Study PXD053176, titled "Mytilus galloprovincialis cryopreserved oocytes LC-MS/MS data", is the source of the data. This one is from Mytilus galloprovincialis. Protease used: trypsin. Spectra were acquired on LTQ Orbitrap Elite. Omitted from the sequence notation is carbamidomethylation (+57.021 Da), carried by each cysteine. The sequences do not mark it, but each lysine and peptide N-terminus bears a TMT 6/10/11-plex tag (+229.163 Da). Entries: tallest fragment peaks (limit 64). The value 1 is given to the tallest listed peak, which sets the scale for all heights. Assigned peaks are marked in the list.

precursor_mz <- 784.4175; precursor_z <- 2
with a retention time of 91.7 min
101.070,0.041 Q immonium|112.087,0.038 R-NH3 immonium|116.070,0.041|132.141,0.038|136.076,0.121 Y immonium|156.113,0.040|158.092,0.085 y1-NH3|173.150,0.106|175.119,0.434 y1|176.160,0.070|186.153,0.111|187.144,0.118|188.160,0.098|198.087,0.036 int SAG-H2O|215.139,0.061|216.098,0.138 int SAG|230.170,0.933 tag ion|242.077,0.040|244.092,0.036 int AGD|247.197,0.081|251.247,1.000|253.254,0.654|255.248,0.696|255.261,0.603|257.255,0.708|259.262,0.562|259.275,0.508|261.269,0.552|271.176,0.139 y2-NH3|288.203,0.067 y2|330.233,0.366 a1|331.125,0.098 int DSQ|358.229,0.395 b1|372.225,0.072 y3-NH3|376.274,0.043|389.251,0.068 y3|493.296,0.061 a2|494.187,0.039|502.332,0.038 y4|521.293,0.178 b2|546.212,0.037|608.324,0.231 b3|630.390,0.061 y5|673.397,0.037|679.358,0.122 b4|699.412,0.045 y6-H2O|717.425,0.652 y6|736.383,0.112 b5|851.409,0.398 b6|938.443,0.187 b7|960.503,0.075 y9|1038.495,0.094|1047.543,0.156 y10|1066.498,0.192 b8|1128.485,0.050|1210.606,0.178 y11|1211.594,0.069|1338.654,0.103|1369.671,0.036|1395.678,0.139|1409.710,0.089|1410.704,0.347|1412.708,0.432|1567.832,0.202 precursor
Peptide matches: {"QYSAGDSQLTLR": "very strong, 99%"}
Elemental formula: C64[13C]4H111N18[15N]O23 | Calculated monoisotopic mass: 1566.8205 Da | Share of listed intensity explained: 44% | Cleavages seen: 11 of 11 | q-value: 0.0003 | Protein match: Bifunctional purine biosynthesis protein ATIC (MGAL_10B056765, A0A8B6CPA4) | Residues: 197-208 | Species: Mytilus galloprovincialis | Order taken from the database: none